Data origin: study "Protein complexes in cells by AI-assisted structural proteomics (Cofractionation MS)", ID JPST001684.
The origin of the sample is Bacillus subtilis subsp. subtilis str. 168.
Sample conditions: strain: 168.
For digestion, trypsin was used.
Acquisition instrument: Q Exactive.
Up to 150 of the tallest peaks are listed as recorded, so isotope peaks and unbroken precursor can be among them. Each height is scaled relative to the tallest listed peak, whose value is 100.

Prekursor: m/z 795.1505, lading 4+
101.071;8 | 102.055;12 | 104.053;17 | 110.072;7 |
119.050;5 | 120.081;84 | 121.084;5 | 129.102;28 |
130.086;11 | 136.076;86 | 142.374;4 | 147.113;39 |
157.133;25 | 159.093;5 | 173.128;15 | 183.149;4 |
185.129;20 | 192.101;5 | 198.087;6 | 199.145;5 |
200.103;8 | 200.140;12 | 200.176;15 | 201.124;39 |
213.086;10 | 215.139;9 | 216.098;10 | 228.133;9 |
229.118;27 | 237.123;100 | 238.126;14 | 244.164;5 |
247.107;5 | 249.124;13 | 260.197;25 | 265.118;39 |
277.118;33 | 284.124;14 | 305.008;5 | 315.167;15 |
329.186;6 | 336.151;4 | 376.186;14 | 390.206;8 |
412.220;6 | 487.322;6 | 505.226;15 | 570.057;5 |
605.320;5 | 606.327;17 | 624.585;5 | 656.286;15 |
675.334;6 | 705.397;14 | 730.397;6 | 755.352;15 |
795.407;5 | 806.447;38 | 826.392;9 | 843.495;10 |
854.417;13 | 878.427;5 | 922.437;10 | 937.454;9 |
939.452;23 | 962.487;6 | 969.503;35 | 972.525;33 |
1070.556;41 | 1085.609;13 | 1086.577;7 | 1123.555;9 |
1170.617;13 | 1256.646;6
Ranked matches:
1. TYAQFTNLIAMPDAKDEVVTYTVNTMLK - 90%
Chemical formula: C142H225N33O45S2
Backbone bonds with an ion: 11 of 27
From protein: Putative ATP-dependent helicase YeeB (yeeB, O34469)
Residues: 378-405
Taxon: Bacillus subtilis
Precursor neutral mass: 3176.573 Da
Order not fixed by the main ion series: T1-Y2, Q4-L8, I9-M11, P12-V19, N24-M26
Peak identities: {"237.123": "a2", "136.076": "immonium Y", "120.081": "immonium F", "1070.556": "y9", "265.118": "b2", "147.113": "y1", "201.124": "internal VT", "806.447": "y7", "969.503": "y8", "129.102": "y1-H2O", "229.118": "internal EV", "260.197": "y2", "157.133": "internal IA-CO", "939.452": "b8", "185.129": "internal IA", "104.053": "immonium M", "606.327": "y5", "173.128": "internal VT-CO", "656.286": "internal PDAKDE", "315.167": "internal DAK", "284.124": "internal PDA", "238.126": "a2 isotope", "705.397": "y6", "249.124": "internal FT", "102.055": "immonium E", "200.140": "internal AK", "130.086": "y1-NH3", "213.086": "internal PD", "216.098": "internal TN", "922.437": "b8-NH3", "228.133": "internal NL", "101.071": "immonium Q", "200.103": "internal AQ", "198.087": "internal TN-H2O", "962.487": "y17^2", "412.220": "internal PDAK", "121.084": "immonium F isotope", "247.107": "b2-H2O", "199.145": "internal VV", "336.151": "b3"}